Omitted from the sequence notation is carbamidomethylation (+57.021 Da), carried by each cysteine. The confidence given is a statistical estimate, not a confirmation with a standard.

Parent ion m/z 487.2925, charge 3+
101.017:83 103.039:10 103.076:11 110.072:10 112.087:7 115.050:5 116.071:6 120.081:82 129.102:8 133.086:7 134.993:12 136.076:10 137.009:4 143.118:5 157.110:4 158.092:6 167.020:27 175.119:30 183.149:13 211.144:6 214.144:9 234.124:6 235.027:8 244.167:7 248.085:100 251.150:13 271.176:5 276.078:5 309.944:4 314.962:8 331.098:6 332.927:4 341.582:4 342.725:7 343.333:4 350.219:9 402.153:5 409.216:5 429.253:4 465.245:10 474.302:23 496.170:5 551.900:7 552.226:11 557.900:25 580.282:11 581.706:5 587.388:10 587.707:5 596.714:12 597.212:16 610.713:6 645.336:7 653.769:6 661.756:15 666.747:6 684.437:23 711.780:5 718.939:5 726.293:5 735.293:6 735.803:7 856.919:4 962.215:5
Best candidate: LHVDPTLPLSVLR
Confidence: 99%
Mods: none; Formula: C67H114N18O18; Precursor mass error: -0.1 ppm; Intensity explained: 21%; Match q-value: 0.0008
Labelled peaks:
* 110.072 = H immonium
* 112.087 = R-NH3 immonium
* 157.110 = y1-H2O
* 158.092 = y1-NH3
* 175.119 = y1
* 251.150 = b2
* 271.176 = y2-NH3
* 342.725 = y6++
* 350.219 = b3
* 465.245 = b4
* 474.302 = y4
* 587.388 = y5
* 645.336 = b6-H2O
* 684.437 = y6

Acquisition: Proteins were cut into peptides with trypsin. Instrument and fragmentation method: Q Exactive, HCD.